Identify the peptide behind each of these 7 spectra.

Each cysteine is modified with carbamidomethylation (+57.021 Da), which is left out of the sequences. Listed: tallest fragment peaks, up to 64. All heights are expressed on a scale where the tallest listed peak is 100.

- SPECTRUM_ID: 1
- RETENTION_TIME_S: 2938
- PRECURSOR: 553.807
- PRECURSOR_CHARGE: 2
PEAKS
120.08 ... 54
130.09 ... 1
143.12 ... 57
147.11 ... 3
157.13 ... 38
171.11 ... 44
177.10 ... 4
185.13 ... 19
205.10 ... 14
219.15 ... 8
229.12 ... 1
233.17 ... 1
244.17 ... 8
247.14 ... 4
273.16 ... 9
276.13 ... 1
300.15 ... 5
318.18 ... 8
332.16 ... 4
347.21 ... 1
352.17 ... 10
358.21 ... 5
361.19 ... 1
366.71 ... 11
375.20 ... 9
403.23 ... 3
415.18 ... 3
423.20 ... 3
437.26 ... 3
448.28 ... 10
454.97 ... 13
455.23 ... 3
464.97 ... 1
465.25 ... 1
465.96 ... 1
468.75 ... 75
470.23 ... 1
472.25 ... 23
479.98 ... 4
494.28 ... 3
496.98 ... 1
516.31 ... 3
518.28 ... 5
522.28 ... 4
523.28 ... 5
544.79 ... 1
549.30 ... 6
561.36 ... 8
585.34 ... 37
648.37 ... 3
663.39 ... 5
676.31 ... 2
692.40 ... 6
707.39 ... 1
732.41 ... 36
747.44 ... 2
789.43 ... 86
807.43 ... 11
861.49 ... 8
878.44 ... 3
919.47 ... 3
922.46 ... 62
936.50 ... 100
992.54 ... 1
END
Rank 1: AVFGFINNPK 99%
Mods: none; Theoretical neutral mass: 1105.5920 Da; Taxon: Homo sapiens
Assignments:
936.50,y8
789.43,y7
468.75,y8^2
143.12,a2
120.08,imm F
171.11,b2
585.34,y5
732.41,y6
472.25,y4
205.10,internal-FG
366.71,y6^2
352.17,internal-FGF
375.20,b4
244.17,y2
219.15,internal-VF-CO
318.18,b3
358.21,y3
522.28,b5
177.10,internal-FG-CO
247.14,internal-VF
494.28,a5
147.11,y1
455.23,y4-NH3
919.47,y8-NH3
347.21,a4
465.25,internal-FGFI
130.09,y1-NH3

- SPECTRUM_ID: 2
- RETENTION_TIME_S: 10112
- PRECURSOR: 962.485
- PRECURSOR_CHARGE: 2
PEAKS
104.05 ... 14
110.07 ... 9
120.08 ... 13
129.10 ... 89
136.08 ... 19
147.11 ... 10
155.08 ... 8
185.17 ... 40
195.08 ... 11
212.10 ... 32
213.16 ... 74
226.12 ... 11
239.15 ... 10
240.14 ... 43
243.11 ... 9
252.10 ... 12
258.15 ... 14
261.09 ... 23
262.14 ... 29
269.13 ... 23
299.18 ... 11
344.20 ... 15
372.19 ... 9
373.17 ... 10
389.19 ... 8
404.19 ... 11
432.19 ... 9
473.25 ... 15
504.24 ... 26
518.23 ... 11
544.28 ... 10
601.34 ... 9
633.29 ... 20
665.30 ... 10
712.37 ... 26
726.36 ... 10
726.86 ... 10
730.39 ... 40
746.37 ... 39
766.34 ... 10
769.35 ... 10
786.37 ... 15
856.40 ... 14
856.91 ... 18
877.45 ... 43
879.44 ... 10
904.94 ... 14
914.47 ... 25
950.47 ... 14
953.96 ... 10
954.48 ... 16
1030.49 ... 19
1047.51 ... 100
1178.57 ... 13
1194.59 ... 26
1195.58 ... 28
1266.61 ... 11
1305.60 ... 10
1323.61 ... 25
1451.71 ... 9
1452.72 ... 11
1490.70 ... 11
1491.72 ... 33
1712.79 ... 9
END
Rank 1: VLMEKEFPGFLENQKD 99%
Mods: none; Theoretical neutral mass: 1922.9448 Da; Taxon: Homo sapiens
Assignments:
1047.51,y9
213.16,b2
877.45,b7
240.14,internal-EK-H2O
185.17,a2
730.39,b6
746.37,y6
262.14,y2
1195.58,y10 isotope
504.24,y4
1194.59,y10
712.37,b6-H2O
1323.61,y11
261.09,internal-ME
633.29,y5
1030.49,y9-NH3
344.20,b3
473.25,b4
950.47,y8
104.05,imm M
258.15,internal-EK
856.40,y14^2
120.08,imm F
1178.57,b10
1452.72,y12 isotope
518.23,internal-MEKE
373.17,y3-NH3
1305.60,y11-H2O
726.86,y12^2 isotope
726.36,y12^2
544.28,internal-PGFLE
953.96,prec-NH3^2
601.34,b5
1451.71,y12
243.11,internal-NQ
372.19,y3-H2O
389.19,internal-MEK
155.08,internal-PG

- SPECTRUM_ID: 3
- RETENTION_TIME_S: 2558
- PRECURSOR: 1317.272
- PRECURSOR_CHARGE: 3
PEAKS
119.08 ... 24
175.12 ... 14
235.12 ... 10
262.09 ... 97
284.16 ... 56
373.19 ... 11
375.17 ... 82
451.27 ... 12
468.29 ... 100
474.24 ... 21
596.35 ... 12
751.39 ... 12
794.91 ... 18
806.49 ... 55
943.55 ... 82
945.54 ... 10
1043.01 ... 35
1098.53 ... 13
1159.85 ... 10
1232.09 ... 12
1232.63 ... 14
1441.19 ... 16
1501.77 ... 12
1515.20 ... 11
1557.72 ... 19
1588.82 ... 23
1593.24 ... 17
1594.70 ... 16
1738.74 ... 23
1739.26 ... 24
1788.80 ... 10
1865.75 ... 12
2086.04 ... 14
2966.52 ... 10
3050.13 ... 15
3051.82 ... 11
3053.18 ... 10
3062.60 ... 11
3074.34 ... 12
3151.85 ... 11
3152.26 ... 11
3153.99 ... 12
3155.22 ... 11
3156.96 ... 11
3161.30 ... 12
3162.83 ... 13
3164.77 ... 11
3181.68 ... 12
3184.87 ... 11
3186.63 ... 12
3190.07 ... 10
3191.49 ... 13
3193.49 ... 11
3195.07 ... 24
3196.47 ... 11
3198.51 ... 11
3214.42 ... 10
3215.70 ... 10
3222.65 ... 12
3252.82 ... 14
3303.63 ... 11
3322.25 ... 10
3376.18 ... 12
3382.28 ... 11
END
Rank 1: TCLVCMASFCQEHLQPHFDSPAFQDHPLQPPVR 90%
Mods: only the fixed ones; Theoretical neutral mass: 3948.7957 Da; Taxon: Homo sapiens
Assignments:
468.29,y4
262.09,b2
943.55,y8
375.17,b3
806.49,y7
1043.01,y18^2
1588.82,y14
474.24,b4
1557.72,y26^2
794.91,y14^2
1593.24,y27^2
175.12,y1
1098.53,y19-NH3^2
596.35,y5
751.39,y13^2
451.27,y4-NH3
373.19,internal-CLV
235.12,internal-PH

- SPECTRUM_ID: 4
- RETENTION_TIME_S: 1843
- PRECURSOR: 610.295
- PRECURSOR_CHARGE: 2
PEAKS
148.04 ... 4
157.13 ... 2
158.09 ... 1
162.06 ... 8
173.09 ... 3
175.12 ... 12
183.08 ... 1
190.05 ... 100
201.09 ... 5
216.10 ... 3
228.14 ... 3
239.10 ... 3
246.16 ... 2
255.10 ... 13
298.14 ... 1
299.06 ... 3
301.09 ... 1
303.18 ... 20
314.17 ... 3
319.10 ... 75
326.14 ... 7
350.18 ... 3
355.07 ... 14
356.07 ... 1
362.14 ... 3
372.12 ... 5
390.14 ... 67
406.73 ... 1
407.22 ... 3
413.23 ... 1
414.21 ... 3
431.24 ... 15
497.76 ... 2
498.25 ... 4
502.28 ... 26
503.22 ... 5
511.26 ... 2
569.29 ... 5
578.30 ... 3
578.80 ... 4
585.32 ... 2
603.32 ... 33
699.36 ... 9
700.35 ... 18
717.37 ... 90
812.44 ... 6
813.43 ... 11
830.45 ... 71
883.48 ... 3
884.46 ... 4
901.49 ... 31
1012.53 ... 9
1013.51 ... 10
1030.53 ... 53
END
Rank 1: [Acetyl]-M[Oxidation]EALNTAQGAR 99%
Mods: acetylation on the N-terminus and oxidation on M1; Theoretical neutral mass: 1218.5663 Da; Taxon: Homo sapiens
Assignments:
190.05,b1
717.37,y7
319.10,b2
830.45,y8
390.14,b3
1030.53,y10
603.32,y6
901.49,y9
502.28,y5
303.18,y3
700.35,y7-NH3
431.24,y4
255.10,b2-CH4SO
175.12,y1
813.43,y8-NH3
1013.51,y10-NH3
699.36,y7-H2O
1012.53,y10-H2O
162.06,a1
326.14,b3-CH4SO
812.44,y8-H2O
201.09,internal-EA
372.12,b3-H2O
503.22,b4
884.46,y9-NH3
578.80,prec-CH4SO^2 isotope
362.14,a3
407.22,y8-NH3^2
216.10,internal-NT
414.21,y4-NH3
173.09,internal-TA
578.30,prec-CH4SO^2
314.17,internal-EAL
883.48,y9-H2O
350.18,y7-H2O^2
228.14,internal-LN
585.32,y6-H2O
246.16,y2
183.08,internal-EA-H2O
158.09,y1-NH3
301.09,b2-H2O
413.23,y4-H2O
406.73,y8-H2O^2

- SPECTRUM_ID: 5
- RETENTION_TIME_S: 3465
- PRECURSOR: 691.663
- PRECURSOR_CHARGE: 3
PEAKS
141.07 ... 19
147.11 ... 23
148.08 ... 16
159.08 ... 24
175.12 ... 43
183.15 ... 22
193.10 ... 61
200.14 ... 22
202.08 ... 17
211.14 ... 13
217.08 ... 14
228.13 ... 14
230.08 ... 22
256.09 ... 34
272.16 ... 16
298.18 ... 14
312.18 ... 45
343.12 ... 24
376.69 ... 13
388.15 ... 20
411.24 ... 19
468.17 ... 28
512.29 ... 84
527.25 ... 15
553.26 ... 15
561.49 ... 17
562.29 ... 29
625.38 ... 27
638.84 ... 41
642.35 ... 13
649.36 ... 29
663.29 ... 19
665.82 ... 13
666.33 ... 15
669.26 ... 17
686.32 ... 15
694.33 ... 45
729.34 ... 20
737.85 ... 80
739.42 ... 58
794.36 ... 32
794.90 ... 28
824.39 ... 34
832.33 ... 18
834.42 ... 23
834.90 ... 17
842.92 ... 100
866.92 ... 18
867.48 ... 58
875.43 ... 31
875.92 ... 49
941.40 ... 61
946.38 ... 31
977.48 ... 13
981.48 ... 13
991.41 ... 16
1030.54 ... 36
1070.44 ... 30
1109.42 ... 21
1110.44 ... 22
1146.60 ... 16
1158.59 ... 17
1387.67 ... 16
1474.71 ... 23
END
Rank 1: GTDNPLSGGDQYQNITVHR at M+1 90%
Mods: none; Theoretical neutral mass: 2070.9719 Da; Taxon: Homo sapiens
Assignments:
842.92,y15^2
512.29,y4
737.85,y13^2
867.48,y7
739.42,y6
312.18,y2
694.33,y12^2
175.12,y1
1030.54,y8
256.09,b3-H2O
468.17,b5-NH3
625.38,y5
159.08,b2
1474.71,y13
200.14,internal-NI-CO
230.08,internal-DN
183.15,internal-PL-CO
388.15,b4
729.34,y13-NH3^2
141.07,b2-H2O
411.24,y3
1158.59,y9
202.08,internal-SGG
1387.67,y12
527.25,internal-PLSGGD
666.33,y11^2 isotope
228.13,internal-NI
298.18,internal-PLS
217.08,internal-TD
665.82,y11^2
211.14,internal-PL

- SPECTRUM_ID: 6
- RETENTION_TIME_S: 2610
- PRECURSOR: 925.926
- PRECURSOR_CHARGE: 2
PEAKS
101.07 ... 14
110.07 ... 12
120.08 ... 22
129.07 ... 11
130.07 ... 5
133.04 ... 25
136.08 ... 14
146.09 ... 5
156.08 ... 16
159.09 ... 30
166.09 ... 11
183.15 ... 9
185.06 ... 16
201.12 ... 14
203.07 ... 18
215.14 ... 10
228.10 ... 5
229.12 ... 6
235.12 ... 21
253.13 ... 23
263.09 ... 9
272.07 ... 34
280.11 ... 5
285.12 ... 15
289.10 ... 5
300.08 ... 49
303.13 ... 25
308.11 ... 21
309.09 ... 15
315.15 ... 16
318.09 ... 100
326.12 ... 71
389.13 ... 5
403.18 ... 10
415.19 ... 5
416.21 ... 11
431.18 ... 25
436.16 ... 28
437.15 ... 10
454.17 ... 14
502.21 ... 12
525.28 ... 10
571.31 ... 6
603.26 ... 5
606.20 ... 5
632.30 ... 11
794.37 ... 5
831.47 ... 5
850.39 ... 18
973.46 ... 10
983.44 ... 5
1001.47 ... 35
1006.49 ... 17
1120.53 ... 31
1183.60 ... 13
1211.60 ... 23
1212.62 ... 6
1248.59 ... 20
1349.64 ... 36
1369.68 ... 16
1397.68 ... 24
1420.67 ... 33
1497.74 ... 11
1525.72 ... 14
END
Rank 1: DSDLATQNRPLWQCF 99%
Mods: only the fixed ones; Theoretical neutral mass: 1849.8417 Da; Taxon: Homo sapiens
Assignments:
318.09,b3
326.12,y2
300.08,b3-H2O
1349.64,y10
1001.47,b9
1420.67,y11
1120.53,y8
159.09,imm W
436.16,y3-H2O
431.18,b4
133.04,imm C(cam)
1397.68,b12
1211.60,b11
120.08,imm F
308.11,y2-H2O
1248.59,y9
850.39,y6
203.07,b2
1006.49,y7
185.06,b2-H2O
1369.68,a12
315.15,internal-WQ
1525.72,b13
201.12,internal-DL-CO
454.17,y3
101.07,imm Q
1183.60,a11
502.21,b5
166.09,y1
1497.74,a13
437.15,y3-NH3
403.18,a4
525.28,internal-PLWQ
229.12,internal-DL
983.44,b9-H2O
289.10,internal-QC
415.19,internal-ATQN
603.26,b6

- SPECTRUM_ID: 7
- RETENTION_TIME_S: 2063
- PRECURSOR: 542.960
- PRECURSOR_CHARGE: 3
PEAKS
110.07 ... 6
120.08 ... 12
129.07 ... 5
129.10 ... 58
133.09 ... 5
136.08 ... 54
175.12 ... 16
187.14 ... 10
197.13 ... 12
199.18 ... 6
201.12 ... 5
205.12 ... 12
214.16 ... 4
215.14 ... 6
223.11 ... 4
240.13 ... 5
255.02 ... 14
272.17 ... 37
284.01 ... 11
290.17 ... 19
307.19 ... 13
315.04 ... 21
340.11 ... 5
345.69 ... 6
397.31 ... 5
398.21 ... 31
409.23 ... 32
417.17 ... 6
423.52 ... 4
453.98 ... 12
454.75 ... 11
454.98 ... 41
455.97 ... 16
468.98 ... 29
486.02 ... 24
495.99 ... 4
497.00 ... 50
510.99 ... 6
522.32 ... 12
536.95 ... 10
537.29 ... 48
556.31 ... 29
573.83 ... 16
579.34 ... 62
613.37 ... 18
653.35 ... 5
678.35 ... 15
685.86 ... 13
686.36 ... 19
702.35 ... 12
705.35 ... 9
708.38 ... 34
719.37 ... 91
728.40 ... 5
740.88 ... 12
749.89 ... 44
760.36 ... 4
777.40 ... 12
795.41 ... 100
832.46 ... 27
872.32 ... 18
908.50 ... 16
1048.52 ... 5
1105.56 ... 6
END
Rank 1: KQADLYISEGLHPR 99%
Mods: none; Theoretical neutral mass: 1625.8526 Da
Assignments:
795.41,y7
719.37,b6
579.34,y5
136.08,imm Y
537.29,prec-NH3^3
749.89,y13^2
272.17,y2
708.38,y6
409.23,y3
398.21,y7^2
556.31,b5
832.46,b7
290.17,y5^2
686.36,y12^2 isotope
175.12,y1
908.50,y8
678.35,b12^2
685.86,y12^2
777.40,y7-H2O
740.88,y13-H2O^2
702.35,b6-NH3
522.32,y4
205.12,y3^2
454.75,y8^2
536.95,prec-H2O^3
345.69,y6-H2O^2
110.07,imm H
1105.56,b10
201.12,internal-IS
240.13,b2-NH3

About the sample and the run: The biological material was derived from Homo sapiens. The spectra were recorded with HCD fragmentation.